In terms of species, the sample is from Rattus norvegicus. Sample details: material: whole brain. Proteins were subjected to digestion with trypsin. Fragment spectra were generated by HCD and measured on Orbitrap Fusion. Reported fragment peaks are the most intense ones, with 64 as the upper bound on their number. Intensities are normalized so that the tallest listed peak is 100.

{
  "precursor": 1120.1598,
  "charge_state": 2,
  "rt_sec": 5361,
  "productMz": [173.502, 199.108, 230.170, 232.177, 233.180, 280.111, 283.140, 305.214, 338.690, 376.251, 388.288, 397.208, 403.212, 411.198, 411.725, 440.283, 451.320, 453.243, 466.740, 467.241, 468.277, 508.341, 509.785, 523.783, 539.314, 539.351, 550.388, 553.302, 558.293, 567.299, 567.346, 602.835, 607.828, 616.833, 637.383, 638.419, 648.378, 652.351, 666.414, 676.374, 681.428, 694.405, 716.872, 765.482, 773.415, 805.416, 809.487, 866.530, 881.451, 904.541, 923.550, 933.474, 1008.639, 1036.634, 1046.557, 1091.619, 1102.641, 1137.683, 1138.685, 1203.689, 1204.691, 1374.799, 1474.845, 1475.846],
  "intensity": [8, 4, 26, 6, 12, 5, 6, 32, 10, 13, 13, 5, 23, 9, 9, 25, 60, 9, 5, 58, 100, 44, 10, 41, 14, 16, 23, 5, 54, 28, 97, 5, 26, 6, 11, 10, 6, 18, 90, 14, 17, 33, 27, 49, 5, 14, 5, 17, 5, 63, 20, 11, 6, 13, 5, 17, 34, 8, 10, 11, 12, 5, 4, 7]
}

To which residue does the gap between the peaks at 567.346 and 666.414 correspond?
The peaks are 99.068 apart, matching valine (V) with residue mass 99.068.

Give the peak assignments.
ion	m/z
TP internal	199.108
intact tag	305.214
TPTP internal	397.208
a1	440.283
y1	451.320
b1	468.277
y2	508.341
a2	539.351
b2	567.346
y3	637.383
a3	638.419
b3	666.414
y4	694.405
b4	765.482
b5	866.530
y6	904.541
b6	923.550
a7	1008.639
b7	1036.634
y8	1102.641
b8	1137.683
b8 iso1	1138.685
y9	1203.689
y9 iso1	1204.691
y12	1474.845
y12 iso1	1475.846

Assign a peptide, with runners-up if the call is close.
(tmtpro)-YVVVTGITPTPLGEGK(tmtpro) (confidence 99%)

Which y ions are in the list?
y1, y2, y3, y4, y6, y8, y9 and y12.

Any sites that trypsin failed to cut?
It has none.